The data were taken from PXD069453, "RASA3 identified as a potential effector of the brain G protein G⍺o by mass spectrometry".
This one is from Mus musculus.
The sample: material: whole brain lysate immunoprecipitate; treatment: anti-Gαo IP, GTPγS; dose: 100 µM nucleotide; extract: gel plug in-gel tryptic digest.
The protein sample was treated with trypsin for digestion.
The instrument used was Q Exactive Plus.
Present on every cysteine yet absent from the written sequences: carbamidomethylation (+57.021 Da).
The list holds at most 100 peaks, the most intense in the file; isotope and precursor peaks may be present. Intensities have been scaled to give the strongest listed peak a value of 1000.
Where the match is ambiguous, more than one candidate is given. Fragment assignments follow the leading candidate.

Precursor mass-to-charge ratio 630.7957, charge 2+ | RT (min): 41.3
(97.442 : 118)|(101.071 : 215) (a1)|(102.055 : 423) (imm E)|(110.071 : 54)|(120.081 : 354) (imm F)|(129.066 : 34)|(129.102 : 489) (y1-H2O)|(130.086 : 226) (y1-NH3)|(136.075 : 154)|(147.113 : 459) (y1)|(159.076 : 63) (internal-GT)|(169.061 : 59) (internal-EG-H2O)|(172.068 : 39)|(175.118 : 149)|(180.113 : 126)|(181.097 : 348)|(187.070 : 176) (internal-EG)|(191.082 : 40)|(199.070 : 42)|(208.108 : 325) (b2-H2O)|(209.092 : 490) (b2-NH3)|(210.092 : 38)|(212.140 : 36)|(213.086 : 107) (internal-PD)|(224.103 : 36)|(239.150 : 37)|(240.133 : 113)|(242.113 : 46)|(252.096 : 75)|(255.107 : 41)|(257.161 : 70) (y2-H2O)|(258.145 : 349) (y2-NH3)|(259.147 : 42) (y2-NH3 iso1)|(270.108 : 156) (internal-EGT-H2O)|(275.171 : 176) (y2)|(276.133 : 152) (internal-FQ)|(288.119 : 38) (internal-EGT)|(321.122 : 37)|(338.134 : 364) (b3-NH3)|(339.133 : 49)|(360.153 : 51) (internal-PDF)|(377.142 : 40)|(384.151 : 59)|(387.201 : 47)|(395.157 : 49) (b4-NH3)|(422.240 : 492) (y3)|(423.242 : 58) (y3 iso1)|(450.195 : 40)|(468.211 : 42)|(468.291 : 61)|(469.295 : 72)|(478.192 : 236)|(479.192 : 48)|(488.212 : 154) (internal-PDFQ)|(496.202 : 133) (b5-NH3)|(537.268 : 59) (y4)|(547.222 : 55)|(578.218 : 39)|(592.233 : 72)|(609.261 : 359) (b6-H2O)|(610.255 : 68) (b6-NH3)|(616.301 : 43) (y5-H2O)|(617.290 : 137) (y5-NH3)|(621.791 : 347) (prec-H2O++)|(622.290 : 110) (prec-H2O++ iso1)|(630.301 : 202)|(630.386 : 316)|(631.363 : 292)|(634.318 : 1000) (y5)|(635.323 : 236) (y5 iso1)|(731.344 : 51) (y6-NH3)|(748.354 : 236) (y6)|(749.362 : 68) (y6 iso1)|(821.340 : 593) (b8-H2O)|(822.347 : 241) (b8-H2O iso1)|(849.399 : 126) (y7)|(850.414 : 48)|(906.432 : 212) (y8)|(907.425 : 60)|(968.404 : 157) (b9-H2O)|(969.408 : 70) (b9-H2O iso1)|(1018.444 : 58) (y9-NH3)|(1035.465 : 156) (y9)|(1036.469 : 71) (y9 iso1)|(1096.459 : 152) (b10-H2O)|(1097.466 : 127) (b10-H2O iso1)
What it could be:
1) QPEGTNPDFQK - 99%
PTMs: none | Chemical formula: C54H81N15O20 | Theoretical neutral mass: 1259.5782 Da | Matched intensity: 76% | Backbone bonds with an ion: 9 of 10 | Source protein: G protein-regulated inducer of neurite outgrowth 3 (Gprin3, Q8BWS5) | Location: 443-453 | Taxon: Mus musculus | Precursor neutral mass: 1259.577 Da | Stretches of unproven order: Q1-P2